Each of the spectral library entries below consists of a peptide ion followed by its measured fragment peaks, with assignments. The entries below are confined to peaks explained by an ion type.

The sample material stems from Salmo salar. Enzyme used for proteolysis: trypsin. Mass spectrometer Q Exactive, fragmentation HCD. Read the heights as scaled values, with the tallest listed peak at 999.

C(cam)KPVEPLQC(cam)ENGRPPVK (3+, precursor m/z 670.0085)
- 147.1130,"155" y1+
- 169.1341,"739" int. PV-CO
- 183.1495,"140" int. PL-CO
- 197.1287,"481" int. PV
- 211.1450,"94" int. PL
- 271.1227,"896" b2-H2O+
- 272.1059,"640" b2-NH3+
- 289.1335,"409" b2+
- 326.1708,"764" int. PVE
- 339.2018,"218" int. PLQ
- 343.2300,"105" y3+
- 356.1788,"418" b6++
- 412.7183,"127" b7++
- 440.2888,"563" y4+
- 584.2902,"205" y10-NH3++
- 592.7969,"141" y10++
- 614.3013,"182" b5+
- 653.4088,"150" y6+
- 697.8688,"748" y12++
- 762.3889,"205" y13++
- 767.4547,"585" y7+
- 860.4433,"652" y15++
- 896.4966,"559" y8+
- 1056.5206,"999" y9+
- 1184.5759,"204" y10+
- 1377.7136,"156" y12-NH3+
- 1378.7130,"179" y12-NH3+ 13C
- 1394.7339,"770" y12+
Match confidence: near certain, 99%